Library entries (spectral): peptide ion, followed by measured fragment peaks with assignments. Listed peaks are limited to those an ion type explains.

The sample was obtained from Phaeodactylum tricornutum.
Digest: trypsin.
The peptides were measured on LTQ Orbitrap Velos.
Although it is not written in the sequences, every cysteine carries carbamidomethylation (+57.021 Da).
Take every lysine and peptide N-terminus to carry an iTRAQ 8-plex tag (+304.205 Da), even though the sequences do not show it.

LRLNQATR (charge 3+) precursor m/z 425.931
101.071   8 = immonium Q
112.087   27 = immonium R-NH3
158.091   26 = y1-NH3
175.119   100 = y1
259.141   19 = y2-NH3
276.167   17 = y2
287.700   37 = b2 2+
347.203   37 = y3
401.264   35 = b4 2+
418.292   35 = b1
419.926   34 = parent-H2O 3+
420.258   39 = parent-NH3 3+
458.236   13 = y4-NH3
465.293   85 = b5 2+
475.263   37 = y4
500.813   68 = b6 2+
542.331   17 = b7-H2O 2+
551.336   30 = b7 2+
557.373   52 = b2-NH3
572.277   21 = y5-NH3
589.305   61 = y5
670.450   11 = b3-NH3
685.367   9 = y6-NH3
702.388   50 = y6
841.460   12 = y7-NH3
Assignment confidence: high, 99%

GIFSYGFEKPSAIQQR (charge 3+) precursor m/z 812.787
136.076   10 = immonium Y
175.119   24 = y1
303.177   4 = y2
305.210   11 = tag ion
362.230   27 = b1
400.221   4 = y7 2+
431.236   12 = y3
447.322   13 = a2
475.315   33 = b2
544.322   8 = y4
615.355   7 = y5
616.373   22 = y8 2+
622.384   18 = b3
680.895   9 = y9 2+
691.402   7 = b4-H2O
702.387   11 = y6
709.413   15 = b4
754.435   5 = y10 2+
782.419   6 = y7-NH3
782.941   11 = y11 2+
799.442   100 = y7
806.787   8 = parent-H2O 3+
819.456   33 = b9 2+
872.475   10 = b5
907.989   9 = y13 2+
929.502   19 = b6
947.015   7 = b12 2+
981.524   15 = y14 2+
982.024   20 = y14 2+ isotope
1003.559   4 = b13 2+
1038.064   7 = y15 2+
1076.576   6 = b7
1205.608   16 = b8
1231.730   7 = y8
1564.894   6 = y11
Assignment confidence: high, 99%

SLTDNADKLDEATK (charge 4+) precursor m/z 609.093
217.082   9 = internal TD
229.119   10 = internal LD
245.077   15 = internal DE
276.685   24 = y2 2+
305.209   49 = tag ion
392.241   30 = b1
451.314   84 = y1
487.315   9 = b2-H2O
505.325   52 = b2
548.329   14 = internal DK
552.362   88 = y2
604.842   12 = parent-NH3 4+
605.388   10 = y3-H2O
606.373   23 = b3
623.399   42 = y3
661.418   11 = internal DKL
706.928   17 = y7 2+
718.892   24 = b8-NH3 2+
721.400   48 = b4
727.406   100 = b8 2+
734.431   15 = y4-H2O
752.441   27 = y4
755.433   10 = y8-H2O 2+
764.441   40 = y8 2+
776.443   18 = internal DKLD
783.948   21 = b9 2+
799.964   15 = y9 2+
835.441   29 = b5
841.461   21 = b10 2+
849.460   17 = y5-H2O
856.984   9 = y10 2+
867.469   46 = y5
905.488   11 = y11-H2O 2+
905.985   27 = b11 2+
906.484   39 = b6
914.492   9 = y11 2+
941.499   14 = b12 2+
980.549   11 = y6
1021.507   15 = b7
Assignment confidence: high, 99%

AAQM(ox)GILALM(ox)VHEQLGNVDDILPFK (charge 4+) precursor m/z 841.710
330.127   3 = internal VDD
348.221   41 = y3 2+
404.763   9 = y4 2+
451.313   12 = y1
575.346   2 = b3
598.383   10 = y2
695.435   100 = y3
722.369   2 = b4
779.393   3 = b5
786.927   2 = b12 2+
808.519   13 = y4
851.453   2 = b13 2+
892.476   5 = b6
915.483   10 = b14 2+
972.023   17 = b15 2+
1000.536   9 = b16 2+
1005.560   3 = b7
1057.554   18 = b17 2+
1076.596   2 = b8
1107.092   7 = b18 2+
1164.595   4 = b19 2+
1213.609   2 = b20-NH3 2+
1222.111   46 = b20 2+
1270.132   2 = b21-NH3 2+
1278.660   14 = b21 2+
1335.203   8 = b22 2+
Assignment confidence: high, 99%